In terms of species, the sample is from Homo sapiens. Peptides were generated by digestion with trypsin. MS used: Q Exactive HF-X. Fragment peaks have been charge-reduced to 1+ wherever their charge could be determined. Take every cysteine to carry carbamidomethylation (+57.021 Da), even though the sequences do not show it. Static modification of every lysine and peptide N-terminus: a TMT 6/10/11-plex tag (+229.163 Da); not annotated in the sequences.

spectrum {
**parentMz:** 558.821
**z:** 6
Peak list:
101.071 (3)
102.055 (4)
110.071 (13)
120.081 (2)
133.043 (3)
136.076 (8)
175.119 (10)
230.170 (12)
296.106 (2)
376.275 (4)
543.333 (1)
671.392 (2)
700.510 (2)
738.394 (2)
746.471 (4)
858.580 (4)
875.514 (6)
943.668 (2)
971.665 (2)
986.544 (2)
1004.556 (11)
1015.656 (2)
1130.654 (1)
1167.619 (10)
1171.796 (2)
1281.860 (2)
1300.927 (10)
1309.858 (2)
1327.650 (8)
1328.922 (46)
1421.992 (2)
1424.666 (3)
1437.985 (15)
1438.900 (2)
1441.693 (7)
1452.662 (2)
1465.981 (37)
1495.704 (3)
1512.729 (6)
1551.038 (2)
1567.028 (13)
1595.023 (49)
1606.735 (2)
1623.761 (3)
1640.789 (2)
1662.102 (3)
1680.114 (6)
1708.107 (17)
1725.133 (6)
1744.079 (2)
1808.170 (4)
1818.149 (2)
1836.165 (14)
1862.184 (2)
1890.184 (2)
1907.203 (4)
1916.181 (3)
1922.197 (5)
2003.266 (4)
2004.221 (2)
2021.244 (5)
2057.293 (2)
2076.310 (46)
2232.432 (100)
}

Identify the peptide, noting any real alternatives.
KLTGIKHELQANCYEEVKDR (prob. 99%)

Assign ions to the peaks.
[(101.071, "immonium Q"), (102.055, "immonium E"), (110.071, "immonium H"), (133.043, "immonium C(cam)"), (136.076, "immonium Y"), (175.119, "y1"), (230.170, "intact tag"), (700.510, "b2"), (746.471, "y4"), (858.580, "b4"), (875.514, "y5"), (943.668, "a5"), (971.665, "b5"), (986.544, "y6-H2O"), (1004.556, "y6"), (1167.619, "y7"), (1300.927, "a6"), (1327.650, "y8"), (1328.922, "b6"), (1424.666, "y9-NH3"), (1437.985, "a7"), (1441.693, "y9"), (1465.981, "b7"), (1495.704, "y10-NH3"), (1512.729, "y10"), (1567.028, "a8"), (1595.023, "b8"), (1623.761, "y11-NH3"), (1640.789, "y11"), (1680.114, "a9"), (1708.107, "b9"), (1808.170, "a10"), (1818.149, "b10-H2O"), (1836.165, "b10"), (1890.184, "b11-NH3"), (1907.203, "b11"), (2004.221, "b12-NH3"), (2021.244, "b12")]

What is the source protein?
Cofilin-1 (CFL1, P23528), residues 127 to 146.

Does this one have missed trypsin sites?
3, located after K1, K6 and K18.

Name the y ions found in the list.
y1, y4, y5, y6, y7, y8, y9, y10 and y11.